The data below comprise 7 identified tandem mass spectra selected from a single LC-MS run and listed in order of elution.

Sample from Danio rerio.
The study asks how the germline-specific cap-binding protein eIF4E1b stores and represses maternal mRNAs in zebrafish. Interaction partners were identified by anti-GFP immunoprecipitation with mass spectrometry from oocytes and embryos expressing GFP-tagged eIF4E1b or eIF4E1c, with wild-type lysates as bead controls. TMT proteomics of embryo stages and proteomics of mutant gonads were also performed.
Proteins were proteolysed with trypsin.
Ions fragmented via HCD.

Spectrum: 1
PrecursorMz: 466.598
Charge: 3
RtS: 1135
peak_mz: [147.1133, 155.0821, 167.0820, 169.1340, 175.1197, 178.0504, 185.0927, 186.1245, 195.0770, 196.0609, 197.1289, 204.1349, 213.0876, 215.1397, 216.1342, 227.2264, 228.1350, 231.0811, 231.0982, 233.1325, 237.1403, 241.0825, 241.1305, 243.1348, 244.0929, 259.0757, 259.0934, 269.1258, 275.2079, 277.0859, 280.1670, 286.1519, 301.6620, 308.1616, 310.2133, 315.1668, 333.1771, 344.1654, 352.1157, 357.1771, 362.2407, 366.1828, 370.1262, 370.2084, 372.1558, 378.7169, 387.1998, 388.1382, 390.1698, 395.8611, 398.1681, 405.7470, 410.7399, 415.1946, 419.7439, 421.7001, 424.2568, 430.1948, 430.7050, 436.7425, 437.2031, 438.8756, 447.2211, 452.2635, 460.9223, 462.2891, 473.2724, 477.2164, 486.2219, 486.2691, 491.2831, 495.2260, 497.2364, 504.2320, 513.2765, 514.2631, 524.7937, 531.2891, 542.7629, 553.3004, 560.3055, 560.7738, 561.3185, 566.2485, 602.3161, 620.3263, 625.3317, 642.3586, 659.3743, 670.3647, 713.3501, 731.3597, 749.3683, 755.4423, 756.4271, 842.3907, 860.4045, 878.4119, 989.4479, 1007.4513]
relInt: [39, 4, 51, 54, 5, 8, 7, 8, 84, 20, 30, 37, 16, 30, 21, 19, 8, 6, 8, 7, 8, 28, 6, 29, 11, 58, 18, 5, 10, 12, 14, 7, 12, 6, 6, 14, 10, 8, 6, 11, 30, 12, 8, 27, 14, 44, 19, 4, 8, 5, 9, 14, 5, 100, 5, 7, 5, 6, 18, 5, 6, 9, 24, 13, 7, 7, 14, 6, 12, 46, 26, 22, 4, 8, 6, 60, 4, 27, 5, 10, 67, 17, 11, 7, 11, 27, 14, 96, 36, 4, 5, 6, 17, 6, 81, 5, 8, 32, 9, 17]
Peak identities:
y1 +K	147.1133
y2 +G	204.1349
y3 +E	333.1771
y4 +N	447.2211
y5 +L	560.3055
y6 +V	659.3743
y7 +P	756.4271
y7(2+)	378.7169
b2 +RE	286.1519
b3 +E	415.1946
b4 +V	514.2631
b5 +K	642.3586
b6(2+) +P	370.2084
b7(2+) +V	419.7439
y2-H2O	186.1245
y3-H2O	315.1668
y4-NH3	430.1948
b2-NH3	269.1258
b3-NH3	398.1681
b4-NH3	497.2364
b5-NH3	625.3317
b7-H2O(2+)	410.7399
b9-NH3(2+)	524.7937
a3	387.1998
a4	486.2691
p-NH3(3+)	460.9223
int. PVL	310.2133
int. LNE	357.1771
int. PVLN	424.2568
int. PVLNE	553.3004
Candidates:
#1 REEVKPVLNEGK - 0.99
Probable second peptide in the scan: EM(ox)LEEEEESKK, charge 3, m/z 466.21; its peaks: y2 275.2079, b2 277.0859, y3 362.2407, b3 390.1698, y4 491.2831, y5 620.3263, y6 749.3683, y7 878.4119, y8 1007.4513

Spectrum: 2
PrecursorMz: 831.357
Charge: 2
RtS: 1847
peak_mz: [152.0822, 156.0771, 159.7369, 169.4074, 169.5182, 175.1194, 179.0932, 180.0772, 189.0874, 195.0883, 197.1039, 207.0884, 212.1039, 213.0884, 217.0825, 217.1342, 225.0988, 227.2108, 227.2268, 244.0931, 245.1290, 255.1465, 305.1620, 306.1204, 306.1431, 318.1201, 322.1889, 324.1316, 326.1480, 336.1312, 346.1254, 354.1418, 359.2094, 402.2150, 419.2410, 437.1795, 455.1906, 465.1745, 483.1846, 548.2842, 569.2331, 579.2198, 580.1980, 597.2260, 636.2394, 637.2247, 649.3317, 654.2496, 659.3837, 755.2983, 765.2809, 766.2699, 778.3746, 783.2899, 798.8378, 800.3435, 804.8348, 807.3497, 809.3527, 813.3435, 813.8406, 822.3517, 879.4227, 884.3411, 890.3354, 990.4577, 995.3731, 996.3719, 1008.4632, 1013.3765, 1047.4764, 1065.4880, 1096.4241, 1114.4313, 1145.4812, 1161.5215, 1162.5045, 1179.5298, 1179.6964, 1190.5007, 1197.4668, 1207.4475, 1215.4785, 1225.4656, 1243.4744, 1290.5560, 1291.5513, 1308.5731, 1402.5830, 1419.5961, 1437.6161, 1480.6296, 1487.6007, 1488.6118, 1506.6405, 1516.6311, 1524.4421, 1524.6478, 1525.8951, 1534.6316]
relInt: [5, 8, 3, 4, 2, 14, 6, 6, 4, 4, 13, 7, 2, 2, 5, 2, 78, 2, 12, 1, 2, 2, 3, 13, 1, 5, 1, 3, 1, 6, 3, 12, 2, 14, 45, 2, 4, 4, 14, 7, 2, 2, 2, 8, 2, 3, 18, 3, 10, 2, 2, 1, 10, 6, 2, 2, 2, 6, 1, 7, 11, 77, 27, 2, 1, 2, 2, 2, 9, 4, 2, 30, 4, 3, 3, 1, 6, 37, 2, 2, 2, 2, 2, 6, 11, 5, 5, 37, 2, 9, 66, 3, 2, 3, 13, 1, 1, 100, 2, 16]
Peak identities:
y1 +R	175.1194
y2 +F	322.1889
y3 +P	419.2410
y4 +E	548.2842
y5 +T	649.3317
y6 +E	778.3746
y7 +T	879.4227
y8 +E	1008.4632
y9 +G	1065.4880
y10 +N	1179.5298
y11 +E	1308.5731
y12 +E	1437.6161
y13 +S	1524.6478
b2 +HS	225.0988
b3 +E	354.1418
b4 +E	483.1846
b5 +N	597.2260
b6 +G	654.2496
b7 +E	783.2899
b8 +T	884.3411
b9 +E	1013.3765
b10 +T	1114.4313
b11 +E	1243.4744
b13 +PF	1487.6007
y2-NH3	305.1620
y3-NH3	402.2150
y8-H2O	990.4577
y9-H2O	1047.4764
y10-H2O	1161.5215
y10-NH3	1162.5045
y11-H2O	1290.5560
y11-NH3	1291.5513
y12-H2O	1419.5961
y13-H2O	1506.6405
b2-H2O	207.0884
b3-H2O	336.1312
b4-H2O	465.1745
b5-H2O	579.2198
b5-NH3	580.1980
b6-H2O	636.2394
b6-NH3	637.2247
b7-H2O	765.2809
b7-NH3	766.2699
b9-H2O	995.3731
b10-H2O	1096.4241
b11-H2O	1225.4656
a2	197.1039
a3	326.1480
a4	455.1906
a5	569.2331
a7	755.2983
a11	1215.4785
p-H2O(2+)	822.3517
int. SE-CO	189.0874
int. SE	217.0825
int. PF-CO	217.1342
int. EN	244.0931
int. PF	245.1290
int. SEE	346.1254
b9-H2O M+1	996.3719
b13 M+1	1488.6118
Candidates:
#1 HSEENGETETEPFR - 0.99

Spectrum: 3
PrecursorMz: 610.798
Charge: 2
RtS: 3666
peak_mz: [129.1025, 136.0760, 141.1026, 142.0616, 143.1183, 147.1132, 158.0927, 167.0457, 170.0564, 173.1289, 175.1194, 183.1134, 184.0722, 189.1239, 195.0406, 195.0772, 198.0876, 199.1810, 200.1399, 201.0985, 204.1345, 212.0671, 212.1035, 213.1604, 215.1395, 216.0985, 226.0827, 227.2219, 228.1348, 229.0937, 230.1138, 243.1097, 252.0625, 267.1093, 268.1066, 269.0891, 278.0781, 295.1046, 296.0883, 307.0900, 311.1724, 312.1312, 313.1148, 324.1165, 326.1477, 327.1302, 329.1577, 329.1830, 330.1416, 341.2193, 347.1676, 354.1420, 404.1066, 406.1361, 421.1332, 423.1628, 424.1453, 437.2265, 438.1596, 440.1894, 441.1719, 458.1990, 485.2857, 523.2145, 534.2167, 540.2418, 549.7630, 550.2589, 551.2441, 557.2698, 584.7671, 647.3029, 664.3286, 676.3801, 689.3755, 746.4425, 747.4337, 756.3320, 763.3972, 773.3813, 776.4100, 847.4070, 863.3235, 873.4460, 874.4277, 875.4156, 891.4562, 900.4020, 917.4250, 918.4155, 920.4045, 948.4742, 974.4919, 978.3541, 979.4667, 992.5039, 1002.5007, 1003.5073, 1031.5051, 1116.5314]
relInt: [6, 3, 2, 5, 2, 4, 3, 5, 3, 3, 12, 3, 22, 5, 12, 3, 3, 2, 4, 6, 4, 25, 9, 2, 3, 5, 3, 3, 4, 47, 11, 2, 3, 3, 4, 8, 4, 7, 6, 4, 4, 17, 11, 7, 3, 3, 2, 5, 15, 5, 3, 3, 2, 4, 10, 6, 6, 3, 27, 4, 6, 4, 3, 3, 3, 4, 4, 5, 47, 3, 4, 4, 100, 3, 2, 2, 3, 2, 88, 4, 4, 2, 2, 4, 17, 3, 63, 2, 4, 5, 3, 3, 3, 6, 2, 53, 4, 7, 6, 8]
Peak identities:
y1 +R	175.1194
y2 +C[+45.9877]	324.1165
y3 +N	438.1596
y4 +I	551.2441
y5 +L	664.3286
y6 +V	763.3972
y7 +Q	891.4562
y8 +T	992.5039
b2 +NN	229.0937
b3 +T	330.1416
b4 +Q	458.1990
b5 +V	557.2698
y1-NH3	158.0927
y2-NH3	307.0900
y3-NH3	421.1332
y4-NH3	534.2167
y5-NH3	647.3029
y7-NH3	874.4277
y8-H2O	974.4919
b2-NH3	212.0671
b3-H2O	312.1312
b3-NH3	313.1148
b4-H2O	440.1894
b4-NH3	441.1719
b5-NH3	540.2418
a2	201.0985
int. NT-H2O	198.0876
int. QV-CO	200.1399
int. TQ-H2O	212.1035
int. VL	213.1604
int. NT	216.0985
int. QV	228.1348
int. TQ	230.1138
int. TQV-H2O	311.1724
int. TQV	329.1830
int. QVL	341.2193
Candidates:
#1 NNTQVLINC[+45.9877]R - 0.90

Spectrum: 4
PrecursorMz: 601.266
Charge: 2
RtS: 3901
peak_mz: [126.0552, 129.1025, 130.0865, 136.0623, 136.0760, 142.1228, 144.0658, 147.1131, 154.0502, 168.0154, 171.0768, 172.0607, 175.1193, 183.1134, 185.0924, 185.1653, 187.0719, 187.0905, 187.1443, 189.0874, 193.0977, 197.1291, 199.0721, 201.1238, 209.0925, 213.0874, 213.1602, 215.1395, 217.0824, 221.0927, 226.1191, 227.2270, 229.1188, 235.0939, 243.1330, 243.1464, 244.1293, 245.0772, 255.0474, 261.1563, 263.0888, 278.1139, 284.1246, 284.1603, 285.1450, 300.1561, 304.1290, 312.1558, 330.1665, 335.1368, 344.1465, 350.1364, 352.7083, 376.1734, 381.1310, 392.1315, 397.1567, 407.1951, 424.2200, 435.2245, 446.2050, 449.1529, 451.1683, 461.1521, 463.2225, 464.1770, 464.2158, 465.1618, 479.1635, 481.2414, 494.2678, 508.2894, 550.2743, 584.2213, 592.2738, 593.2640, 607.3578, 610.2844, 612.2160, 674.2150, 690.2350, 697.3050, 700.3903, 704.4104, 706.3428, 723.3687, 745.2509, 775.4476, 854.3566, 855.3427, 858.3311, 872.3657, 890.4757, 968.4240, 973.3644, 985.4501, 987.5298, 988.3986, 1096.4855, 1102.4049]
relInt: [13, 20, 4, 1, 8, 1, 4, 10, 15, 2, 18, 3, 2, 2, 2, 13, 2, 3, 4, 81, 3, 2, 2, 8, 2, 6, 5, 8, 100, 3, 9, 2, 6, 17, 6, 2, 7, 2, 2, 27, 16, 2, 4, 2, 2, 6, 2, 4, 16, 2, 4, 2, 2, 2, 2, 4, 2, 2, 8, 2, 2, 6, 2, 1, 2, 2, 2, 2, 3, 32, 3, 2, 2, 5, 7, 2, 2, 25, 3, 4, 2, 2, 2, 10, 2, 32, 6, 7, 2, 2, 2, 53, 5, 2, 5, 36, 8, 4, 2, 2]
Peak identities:
y1 +K	147.1131
y2 +N	261.1563
y3 +Y	424.2200
y4 +G	481.2414
y5 +E	610.2844
y6 +L	723.3687
y7 +C[+45.9877]	872.3657
y8 +L	985.4501
b2 +SE	217.0824
b3 +L	330.1665
b4 +C[+45.9877]	479.1635
y1-H2O	129.1025
y1-NH3	130.0865
y2-H2O	243.1464
y2-NH3	244.1293
y3-NH3	407.1951
y4-NH3	464.2158
y5-H2O	592.2738
y6-NH3	706.3428
y7-H2O	854.3566
y7-NH3	855.3427
y8-NH3	968.4240
y9-H2O	1096.4855
b2-H2O	199.0721
b3-H2O	312.1558
b4-H2O	461.1521
a2	189.0874
a4	451.1683
int. EG	187.0719
int. GY-CO	193.0977
int. EL-CO	215.1395
int. GY	221.0927
int. LC[+45.9877]-CO	235.0939
int. EL	243.1330
int. LC[+45.9877]	263.0888
int. YN	278.1139
int. LEG	300.1561
int. GYN	335.1368
int. EGY	350.1364
int. LC[+45.9877]L	376.1734
int. ELC[+45.9877]	392.1315
int. C[+45.9877]LEG	449.1529
int. LEGY	463.2225
int. EGYN	464.1770
imm Y	136.0760
Candidates:
#1 SELC[+45.9877]LEGYNK - 0.90

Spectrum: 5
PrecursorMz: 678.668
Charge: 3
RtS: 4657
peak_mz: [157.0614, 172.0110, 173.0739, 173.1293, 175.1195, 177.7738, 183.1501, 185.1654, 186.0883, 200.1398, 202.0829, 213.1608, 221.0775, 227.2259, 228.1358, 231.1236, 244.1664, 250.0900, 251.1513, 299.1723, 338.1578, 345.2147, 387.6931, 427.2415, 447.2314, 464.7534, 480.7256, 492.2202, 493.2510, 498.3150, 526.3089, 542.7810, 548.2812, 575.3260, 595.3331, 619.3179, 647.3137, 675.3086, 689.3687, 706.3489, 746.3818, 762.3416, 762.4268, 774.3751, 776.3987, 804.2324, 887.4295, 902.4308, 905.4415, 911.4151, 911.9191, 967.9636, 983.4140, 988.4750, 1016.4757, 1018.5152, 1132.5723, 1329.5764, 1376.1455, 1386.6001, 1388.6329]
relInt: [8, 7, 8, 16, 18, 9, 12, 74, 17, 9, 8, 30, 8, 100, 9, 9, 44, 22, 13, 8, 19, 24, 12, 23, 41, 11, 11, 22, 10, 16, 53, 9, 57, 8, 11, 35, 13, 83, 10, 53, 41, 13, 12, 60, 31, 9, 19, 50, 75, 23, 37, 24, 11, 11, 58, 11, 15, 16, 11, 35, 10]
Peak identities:
y2 +PK	244.1664
y3 +T	345.2147
y5 +VM	575.3260
y6 +N	689.3687
y7 +S	776.3987
y8 +E	905.4415
y9 +I	1018.5152
y10 +N	1132.5723
b4	427.2415
b5 +V	526.3089
b6 +C[+45.9877]	675.3086
b6(2+)	338.1578
b7 +V	774.3751
b7(2+)	387.6931
b8 +Q	902.4308
b9 +N	1016.4757
y8-H2O	887.4295
a5	498.3150
a6	647.3137
a7	746.3818
Candidates:
#1 RGVNVC[+45.9877]VQNIESNVMTPK - 0.90

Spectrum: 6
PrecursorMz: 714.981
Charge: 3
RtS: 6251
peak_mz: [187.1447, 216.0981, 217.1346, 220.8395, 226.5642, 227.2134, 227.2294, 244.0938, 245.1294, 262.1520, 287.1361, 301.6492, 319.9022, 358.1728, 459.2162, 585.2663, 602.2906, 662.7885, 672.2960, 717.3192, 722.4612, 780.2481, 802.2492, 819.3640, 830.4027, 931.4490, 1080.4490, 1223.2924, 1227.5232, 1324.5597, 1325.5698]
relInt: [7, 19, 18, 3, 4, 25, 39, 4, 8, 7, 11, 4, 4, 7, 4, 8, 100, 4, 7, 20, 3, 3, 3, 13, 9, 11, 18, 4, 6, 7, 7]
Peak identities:
y2 +SR	262.1520
y5 +PNE	602.2906
y5(2+)	301.6492
y6 +D	717.3192
y7 +I	830.4027
y8 +T	931.4490
y9 +C[+45.9877]	1080.4490
y10 +F	1227.5232
y11 +P	1324.5597
y11(2+)	662.7885
b2 +SQ	216.0981
b3 +A	287.1361
b4 +A	358.1728
b7 +AEN	672.2960
b8 +F	819.3640
y5-NH3	585.2663
int. FP-CO	217.1346
int. EN	244.0938
int. FP	245.1294
y11 M+1	1325.5698
Candidates:
#1 SQAAAENFPFC[+45.9877]TIDPNESR - 0.90

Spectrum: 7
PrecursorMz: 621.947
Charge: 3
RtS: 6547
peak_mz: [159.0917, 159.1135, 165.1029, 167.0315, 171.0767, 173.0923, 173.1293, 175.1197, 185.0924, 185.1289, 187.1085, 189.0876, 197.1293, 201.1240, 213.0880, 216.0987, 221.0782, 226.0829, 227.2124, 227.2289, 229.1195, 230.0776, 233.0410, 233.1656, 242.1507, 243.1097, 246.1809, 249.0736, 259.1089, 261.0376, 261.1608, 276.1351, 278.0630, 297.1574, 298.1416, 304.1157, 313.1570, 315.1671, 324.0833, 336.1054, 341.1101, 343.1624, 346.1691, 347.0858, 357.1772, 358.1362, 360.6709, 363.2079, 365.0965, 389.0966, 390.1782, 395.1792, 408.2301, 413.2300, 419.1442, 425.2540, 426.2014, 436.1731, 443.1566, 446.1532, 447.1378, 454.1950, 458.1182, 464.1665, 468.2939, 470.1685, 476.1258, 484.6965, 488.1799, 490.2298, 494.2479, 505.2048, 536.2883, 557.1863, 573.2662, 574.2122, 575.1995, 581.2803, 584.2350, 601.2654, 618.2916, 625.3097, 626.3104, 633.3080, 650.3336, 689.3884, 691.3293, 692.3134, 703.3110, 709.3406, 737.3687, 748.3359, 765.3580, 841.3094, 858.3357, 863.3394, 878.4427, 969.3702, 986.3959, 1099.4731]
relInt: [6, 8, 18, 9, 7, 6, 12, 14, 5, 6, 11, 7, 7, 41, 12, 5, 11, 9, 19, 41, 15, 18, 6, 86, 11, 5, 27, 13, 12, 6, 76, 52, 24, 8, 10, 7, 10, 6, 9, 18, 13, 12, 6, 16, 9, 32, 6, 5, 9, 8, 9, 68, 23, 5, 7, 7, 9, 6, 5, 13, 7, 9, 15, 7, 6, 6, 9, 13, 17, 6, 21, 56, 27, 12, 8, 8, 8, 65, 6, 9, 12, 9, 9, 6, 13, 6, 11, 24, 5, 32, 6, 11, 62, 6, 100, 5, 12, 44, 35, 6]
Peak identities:
y2 +VK	246.1809
y3 +C[+45.9877]	395.1792
y4 +V	494.2479
y5 +S	581.2803
y6 +Q	709.3406
y7 +C[+45.9877]	858.3357
y8 +Q	986.3959
y9 +L	1099.4731
b2 +FL	261.1608
b3 +F	408.2301
b4 +Q	536.2883
b5 +N	650.3336
b6 +D	765.3580
b7 +L	878.4427
y6-H2O	691.3293
y6-NH3	692.3134
y6-H2O(2+)	346.1691
y7-NH3	841.3094
y8-NH3	969.3702
y8-H2O(2+)	484.6965
b5-NH3	633.3080
b6-NH3	748.3359
a2	233.1656
a6	737.3687
int. SV-CO	159.1135
int. SV	187.1085
int. DL-CO	201.1240
int. QS	216.0987
int. VC[+45.9877]-CO	221.0782
int. DL	229.1195
int. ND	230.0776
int. LQ	242.1507
int. QN	243.1097
int. VC[+45.9877]	249.0736
int. FQ	276.1351
int. QC[+45.9877]	278.0630
int. QSV-H2O	297.1574
int. QSV	315.1671
int. SVC[+45.9877]	336.1054
int. NDL	343.1624
int. C[+45.9877]QS-H2O	347.0858
int. DLQ	357.1772
int. QND	358.1362
int. C[+45.9877]QS	365.0965
int. FQN	390.1782
int. C[+45.9877]QSV	464.1665
int. FQND	505.2048
Candidates:
#1 FLFQNDLQC[+45.9877]QSVC[+45.9877]VK - 0.90